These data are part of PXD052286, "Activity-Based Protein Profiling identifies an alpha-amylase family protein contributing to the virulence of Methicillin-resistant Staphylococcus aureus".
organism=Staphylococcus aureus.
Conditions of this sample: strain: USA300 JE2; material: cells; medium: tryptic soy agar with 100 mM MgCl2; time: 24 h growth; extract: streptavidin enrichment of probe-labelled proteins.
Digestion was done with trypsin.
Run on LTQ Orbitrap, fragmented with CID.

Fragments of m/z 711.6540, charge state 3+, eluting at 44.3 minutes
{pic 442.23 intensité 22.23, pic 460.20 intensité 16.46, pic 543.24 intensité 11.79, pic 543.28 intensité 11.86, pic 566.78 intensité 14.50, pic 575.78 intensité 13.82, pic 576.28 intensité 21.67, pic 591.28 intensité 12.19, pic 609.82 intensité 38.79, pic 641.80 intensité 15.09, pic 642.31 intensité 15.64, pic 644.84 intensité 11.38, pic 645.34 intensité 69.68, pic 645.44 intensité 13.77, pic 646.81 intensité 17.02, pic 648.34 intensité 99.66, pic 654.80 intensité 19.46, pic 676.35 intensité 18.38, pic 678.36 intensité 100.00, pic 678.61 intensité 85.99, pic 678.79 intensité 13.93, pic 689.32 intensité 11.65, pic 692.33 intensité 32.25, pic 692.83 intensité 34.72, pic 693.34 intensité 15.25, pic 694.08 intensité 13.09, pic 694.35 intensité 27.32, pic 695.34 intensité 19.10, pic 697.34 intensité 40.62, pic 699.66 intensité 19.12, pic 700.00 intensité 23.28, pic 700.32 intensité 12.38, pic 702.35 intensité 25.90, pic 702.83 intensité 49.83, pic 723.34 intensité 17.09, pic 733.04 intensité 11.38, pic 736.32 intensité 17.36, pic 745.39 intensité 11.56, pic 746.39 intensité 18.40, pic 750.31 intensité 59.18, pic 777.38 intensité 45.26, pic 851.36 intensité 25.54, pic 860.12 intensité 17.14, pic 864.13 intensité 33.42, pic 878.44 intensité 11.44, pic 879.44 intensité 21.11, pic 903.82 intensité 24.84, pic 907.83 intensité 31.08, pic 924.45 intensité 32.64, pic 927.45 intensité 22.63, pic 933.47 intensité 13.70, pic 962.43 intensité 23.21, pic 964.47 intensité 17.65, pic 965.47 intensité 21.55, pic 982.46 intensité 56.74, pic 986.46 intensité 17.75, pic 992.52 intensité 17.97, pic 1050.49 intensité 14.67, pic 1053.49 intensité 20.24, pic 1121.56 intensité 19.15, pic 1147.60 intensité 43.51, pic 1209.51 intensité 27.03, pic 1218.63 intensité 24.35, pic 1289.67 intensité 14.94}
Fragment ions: 648.34 is y5; 777.38 is y6 +E; 924.45 is y7 +F; 1053.49 is y8 +E; 591.28 is y9²⁺ +Q; 641.80 is y10²⁺ +T; 692.33 is y11²⁺ +T; 750.31 is b5; 851.36 is b6 +T; 1209.51 is b9 +TQE; 460.20 is int TTQE; 642.31 is y10²⁺ isotope; 692.83 is y11²⁺ isotope
Interpretation: YFEFYTTQEFEPQFEK (prob. 90%)
Mods: none | Chemical formula: C103H133N19O31 | Theoretical neutral mass: 2131.9415 Da | Share of listed intensity explained: 26%